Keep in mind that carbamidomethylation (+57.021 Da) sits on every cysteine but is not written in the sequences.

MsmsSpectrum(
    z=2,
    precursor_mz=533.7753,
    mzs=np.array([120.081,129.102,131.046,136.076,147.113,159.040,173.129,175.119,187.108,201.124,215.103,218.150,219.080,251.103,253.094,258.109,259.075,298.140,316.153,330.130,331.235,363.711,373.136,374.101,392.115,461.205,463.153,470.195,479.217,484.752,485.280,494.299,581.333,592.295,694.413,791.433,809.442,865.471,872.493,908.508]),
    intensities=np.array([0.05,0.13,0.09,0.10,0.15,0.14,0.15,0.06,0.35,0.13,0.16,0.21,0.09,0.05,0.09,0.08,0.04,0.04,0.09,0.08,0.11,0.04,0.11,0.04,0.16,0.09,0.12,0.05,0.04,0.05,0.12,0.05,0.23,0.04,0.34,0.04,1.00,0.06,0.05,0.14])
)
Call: (carb)-DVDLSYIAK [high]
Intensity explained: 73%
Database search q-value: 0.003
Measured neutral mass: 1065.536 Da
Peak labels: 129.102 (y1-H2O); 131.046 (a1); 136.076 (Y immonium); 147.113 (y1); 159.040 (b1); 187.108 (VD-CO internal); 201.124 (y2-NH3); 215.103 (VD internal); 218.150 (y2); 251.103 (SY internal); 258.109 (b2); 298.140 (DLS-H2O internal); 316.153 (DLS internal); 331.235 (y3); 373.136 (b3); 479.217 (DLSY internal); 494.299 (y4); 581.333 (y5); 694.413 (y6); 791.433 (y7-H2O); 809.442 (y7); 908.508 (y8)

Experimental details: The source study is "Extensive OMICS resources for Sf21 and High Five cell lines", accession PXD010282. Species in the dataset: Spodoptera frugiperda and Trichoplusia ni. Sample details: strain: High Five; material: cells; extract: tryptic peptides, high pH reversed-phase prefractionated; method: MaxQuant Andromeda peak list, HCD FTMS. The proteins had been digested by trypsin. The peak lists were processed by MaxQuant, which moves fragments of known charge to their 1+ m/z.